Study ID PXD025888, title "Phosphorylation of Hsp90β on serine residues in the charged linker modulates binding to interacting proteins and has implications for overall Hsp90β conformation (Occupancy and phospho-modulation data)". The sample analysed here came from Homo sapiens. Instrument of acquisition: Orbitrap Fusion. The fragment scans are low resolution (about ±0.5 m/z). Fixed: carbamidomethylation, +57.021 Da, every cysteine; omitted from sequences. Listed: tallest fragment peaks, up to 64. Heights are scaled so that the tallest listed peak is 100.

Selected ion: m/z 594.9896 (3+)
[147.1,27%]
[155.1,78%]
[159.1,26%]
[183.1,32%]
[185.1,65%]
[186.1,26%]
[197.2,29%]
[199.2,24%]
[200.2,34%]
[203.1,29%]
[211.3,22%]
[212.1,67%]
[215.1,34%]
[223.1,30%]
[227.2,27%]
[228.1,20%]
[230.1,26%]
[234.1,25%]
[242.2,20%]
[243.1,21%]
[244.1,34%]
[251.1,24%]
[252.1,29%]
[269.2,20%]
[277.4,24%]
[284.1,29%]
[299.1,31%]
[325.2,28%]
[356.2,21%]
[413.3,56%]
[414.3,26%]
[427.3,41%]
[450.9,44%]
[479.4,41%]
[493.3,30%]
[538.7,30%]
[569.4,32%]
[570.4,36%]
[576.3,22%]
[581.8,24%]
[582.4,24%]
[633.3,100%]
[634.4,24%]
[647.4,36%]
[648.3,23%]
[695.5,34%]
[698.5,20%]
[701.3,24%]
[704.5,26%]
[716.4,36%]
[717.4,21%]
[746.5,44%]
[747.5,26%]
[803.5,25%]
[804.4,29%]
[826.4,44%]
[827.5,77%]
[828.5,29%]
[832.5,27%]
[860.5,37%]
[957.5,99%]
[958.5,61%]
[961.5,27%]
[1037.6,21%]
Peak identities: y6 at 633.3; y9 at 957.5; y1 at 155.1; y9 isotope at 958.5; y4 at 413.3; b7 at 826.4; y7 at 746.5; y9^2 at 479.4; y8 at 860.5; b6 at 695.5; b2 at 284.1; y2-17 at 252.1; y7 isotope at 747.5; b5 at 582.4; y2-18 at 251.1; y6 isotope at 634.4; y5 at 576.3; y3 at 356.2; b9 at 1037.6; y2 at 269.2
Top hit: FK(+8)GQILMPNIGYGSNK(+8), confident, 99%
Elemental formula: C68[13C]12H127N17[15N]4O22S | Theoretical neutral mass: 1781.9469 Da | Mass error: +0.0 ppm | Matched intensity: 38% | Bonds covered: 12 of 15 | Source protein: Large ribosomal subunit protein eL32 (RPL32, P62910) | Neutral mass: 1781.947 Da | Order taken from the database: F1-K2, G3-I5